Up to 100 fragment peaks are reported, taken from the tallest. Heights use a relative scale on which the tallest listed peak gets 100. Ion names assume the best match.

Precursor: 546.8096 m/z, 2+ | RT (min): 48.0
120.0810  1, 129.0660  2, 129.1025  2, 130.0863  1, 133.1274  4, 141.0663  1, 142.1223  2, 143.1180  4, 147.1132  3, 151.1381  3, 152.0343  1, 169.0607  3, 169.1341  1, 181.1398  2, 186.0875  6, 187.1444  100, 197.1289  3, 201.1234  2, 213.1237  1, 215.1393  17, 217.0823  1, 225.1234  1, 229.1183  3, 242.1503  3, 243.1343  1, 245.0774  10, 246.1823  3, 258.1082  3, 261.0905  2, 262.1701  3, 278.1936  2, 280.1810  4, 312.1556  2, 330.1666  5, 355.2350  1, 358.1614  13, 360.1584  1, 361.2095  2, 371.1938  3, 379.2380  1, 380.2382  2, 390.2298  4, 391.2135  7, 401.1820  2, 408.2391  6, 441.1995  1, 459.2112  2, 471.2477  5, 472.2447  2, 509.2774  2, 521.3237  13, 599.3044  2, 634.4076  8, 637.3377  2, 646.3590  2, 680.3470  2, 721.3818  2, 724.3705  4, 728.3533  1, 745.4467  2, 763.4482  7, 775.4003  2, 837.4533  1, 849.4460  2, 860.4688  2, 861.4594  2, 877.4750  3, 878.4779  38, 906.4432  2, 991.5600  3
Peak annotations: y1 (151.1381); y2 (280.1810); y3 (408.2391); y4 (521.3237); y5 (634.4076); y6 (763.4482); y7 (878.4779); y8 (991.5600); b2 (215.1393); b3 (330.1666); b4 (459.2112); y1-H2O (133.1274); y2-H2O (262.1701); y3-H2O (390.2298); y3-NH3 (391.2135); y6-H2O (745.4467); y7-H2O (860.4688); y7-NH3 (861.4594); b2-H2O (197.1289); b3-H2O (312.1556); b4-H2O (441.1995); a2 (187.1444); int. LD-CO (201.1234); int. DE-CO (217.0823); int. EI-H2O (225.1234); int. LD (229.1183); int. LQ (242.1503); int. EI (243.1343); int. DE (245.0774); int. QE (258.1082); int. ILQ (355.2350); int. LDE (358.1614); int. LQE (371.1938); int. LDEI (471.2477)
Proposed peptides: {"TLDEILQEK[Label:2H(4)]": "99%"}
PTMs: a SILAC label on K9
Chemical formula: C47H77[2H]4N11O18
Mass error: +3.1 ppm
Share of listed intensity explained: 79%
Order not fixed by the main ion series: none

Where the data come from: The material is from Homo sapiens. Conditions of this sample: strain: HAP1; material: cells; dose: 5 µM; time: 4 hours; extract: diGly (ubiquitin remnant) peptide enrichment. Proteolysis was carried out with trypsin. Fragmentation: HCD; instrument: Q Exactive Plus.